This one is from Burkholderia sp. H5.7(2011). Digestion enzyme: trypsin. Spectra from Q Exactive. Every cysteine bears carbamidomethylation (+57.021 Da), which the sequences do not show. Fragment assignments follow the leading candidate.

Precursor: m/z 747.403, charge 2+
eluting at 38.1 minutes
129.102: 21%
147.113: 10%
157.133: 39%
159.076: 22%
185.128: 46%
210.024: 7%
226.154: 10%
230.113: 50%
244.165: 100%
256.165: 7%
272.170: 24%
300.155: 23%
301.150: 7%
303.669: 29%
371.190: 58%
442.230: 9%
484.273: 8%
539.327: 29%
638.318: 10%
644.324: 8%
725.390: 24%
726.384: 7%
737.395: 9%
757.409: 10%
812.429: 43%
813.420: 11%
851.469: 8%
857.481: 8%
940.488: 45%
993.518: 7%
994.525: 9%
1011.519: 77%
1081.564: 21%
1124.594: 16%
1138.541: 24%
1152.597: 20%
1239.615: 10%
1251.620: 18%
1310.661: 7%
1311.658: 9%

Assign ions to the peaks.
129.102 is y1-18, 147.113 is y1, 159.076 is b2, 226.154 is y2-18, 230.113 is b3, 244.165 is y2, 644.324 is y6, 737.395 is b8, 757.409 is y7

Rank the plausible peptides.
1) TGAIASHVLGDDLPK - 0.99
Likely also present: ALADIAQSGEGPLPR/2 at m/z 747.90, with 185.128 is b2, 256.165 is b3, 272.170 is y2, 371.190 is b4, 484.273 is b5, 539.327 is y5, 725.390 is y7, 812.429 is y8, 940.488 is y9, 1011.519 is y10, 1310.661 is y13